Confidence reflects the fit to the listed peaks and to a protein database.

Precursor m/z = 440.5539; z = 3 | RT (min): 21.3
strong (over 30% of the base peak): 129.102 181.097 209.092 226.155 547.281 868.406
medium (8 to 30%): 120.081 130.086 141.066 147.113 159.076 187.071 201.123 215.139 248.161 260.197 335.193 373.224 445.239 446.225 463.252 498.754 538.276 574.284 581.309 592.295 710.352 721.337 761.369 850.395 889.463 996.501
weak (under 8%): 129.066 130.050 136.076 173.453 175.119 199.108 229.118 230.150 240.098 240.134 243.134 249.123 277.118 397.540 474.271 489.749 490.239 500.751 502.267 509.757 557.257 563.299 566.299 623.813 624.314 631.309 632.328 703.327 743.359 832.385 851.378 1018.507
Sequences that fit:
1. EPPKFEEQSTK (secure)
Modifications: none
Molecular formula: C58H90N14O21
Error: -0.5 ppm
Matched intensity: 68%
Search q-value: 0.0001
Precursor neutral mass: 1318.640 Da
Order not fixed by the main ion series: none
Peaks accounted for: 147.11 (y1), 248.16 (y2), 335.19 (y3), 463.25 (y4), 592.30 (y5), 721.34 (y6), 868.41 (y7), 996.50 (y8), 498.75 (y8++), 547.28 (y9++), 397.54 (y10+++), 129.10 (y1-H2O), 130.09 (y1-NH3), 230.15 (y2-H2O), 445.24 (y4-H2O), 446.23 (y4-NH3), 574.28 (y5-H2O), 703.33 (y6-H2O), 850.40 (y7-H2O), 851.38 (y7-NH3), 489.75 (y8-H2O++), 490.24 (y8-NH3++), 538.28 (y9-H2O++), 209.09 (b2-H2O), 581.31 (b5-H2O), 710.35 (b6-H2O), 199.11 (a2), 226.16 (internal-PK), 249.12 (internal-FE-CO), 277.12 (internal-FE), 373.22 (internal-PKF), 502.27 (internal-PKFE), 631.31 (internal-PKFEE), 120.08 (Imm-F)

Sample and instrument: Species in the dataset: Sulfurospirillum multivorans and Sulfurospirillum cavolei NBRC 109482. Recorded for this sample: material: cells; extract: crude extract, short SDS gel cleanup. Protease used: trypsin. Data were collected with HCD fragmentation on Orbitrap Fusion.